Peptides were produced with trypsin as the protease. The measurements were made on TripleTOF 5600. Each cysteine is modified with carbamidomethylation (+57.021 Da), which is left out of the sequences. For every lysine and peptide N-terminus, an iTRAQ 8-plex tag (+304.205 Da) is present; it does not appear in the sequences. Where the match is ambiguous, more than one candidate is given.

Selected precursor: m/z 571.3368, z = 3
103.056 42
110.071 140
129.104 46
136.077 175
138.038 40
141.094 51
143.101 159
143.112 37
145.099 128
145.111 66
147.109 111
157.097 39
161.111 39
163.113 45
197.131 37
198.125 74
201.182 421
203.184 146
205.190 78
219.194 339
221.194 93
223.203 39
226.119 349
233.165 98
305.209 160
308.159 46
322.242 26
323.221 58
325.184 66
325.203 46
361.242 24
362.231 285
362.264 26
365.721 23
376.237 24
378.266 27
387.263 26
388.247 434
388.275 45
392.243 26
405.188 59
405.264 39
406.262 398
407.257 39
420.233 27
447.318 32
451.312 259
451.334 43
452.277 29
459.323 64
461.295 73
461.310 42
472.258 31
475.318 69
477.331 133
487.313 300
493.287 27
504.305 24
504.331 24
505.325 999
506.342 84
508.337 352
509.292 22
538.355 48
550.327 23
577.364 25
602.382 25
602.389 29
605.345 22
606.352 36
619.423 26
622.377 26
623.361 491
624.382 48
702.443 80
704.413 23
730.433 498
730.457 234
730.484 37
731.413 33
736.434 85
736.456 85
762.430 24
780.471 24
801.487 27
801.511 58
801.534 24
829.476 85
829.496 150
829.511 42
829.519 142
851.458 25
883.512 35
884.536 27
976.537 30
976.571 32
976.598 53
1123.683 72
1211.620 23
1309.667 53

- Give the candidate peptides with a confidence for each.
  TVPQVFIN[Deamidated]GK
Confidence in the match: 99%

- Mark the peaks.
  505.325 b2
730.433 b4
623.361 y3
406.262 b1
508.337 y2
487.313 b2-H2O
451.312 y1
305.209 intact tag
477.331 a2
736.456 y4
702.443 a4
325.184 internal-VPQ
801.511 a5
829.511 b5
606.352 y3-NH3
883.512 y5
976.571 b6
378.266 a1
602.382 b3

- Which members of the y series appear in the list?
  y1, y2, y3, y4 and y5.

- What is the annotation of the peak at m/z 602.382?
  The ion observed at m/z 602.382 is b3. It represents the first 3 residues (TVP), charge 1+.

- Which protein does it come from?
  Glutaredoxin domain-containing protein (Ahy_A03g014145, A0A445DXB7), residues 95 to 104 (not unique: other genes encoding it, 1).

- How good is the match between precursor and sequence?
  Referenced to the computed m/z of 571.3449, the error is -14.2 ppm.